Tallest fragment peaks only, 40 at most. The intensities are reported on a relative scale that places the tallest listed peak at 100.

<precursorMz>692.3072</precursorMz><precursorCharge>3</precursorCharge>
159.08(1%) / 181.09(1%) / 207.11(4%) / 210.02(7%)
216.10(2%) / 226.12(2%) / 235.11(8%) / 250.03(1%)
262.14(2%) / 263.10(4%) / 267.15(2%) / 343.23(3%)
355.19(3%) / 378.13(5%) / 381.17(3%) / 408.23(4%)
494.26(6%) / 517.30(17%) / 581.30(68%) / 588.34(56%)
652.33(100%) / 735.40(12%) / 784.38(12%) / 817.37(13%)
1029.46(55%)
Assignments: 159.08 = int AS, 207.11 = a2, 216.10 = int SQ, 235.11 = b2, 263.10 = int FD, 343.23 = y3-CH4SO, 378.13 = int FDD, 494.26 = y4, 517.30 = y5-CH4SO, 581.30 = y5, 588.34 = y6-CH4SO, 652.33 = y6, 735.40 = y7-CH4SO, 1029.46 = y9
Top hit: YASSQSQFFDDFASSM[Oxidation]IK
Confidence: fairly confident, 90%
Mods: oxidation on M16
Elemental formula: C92H131N21O32S
Calculated monoisotopic mass: 2073.8990 Da
Share of listed intensity explained: 87%

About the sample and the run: Proteolysis was carried out with trypsin. Acquisition was done on Q Exactive.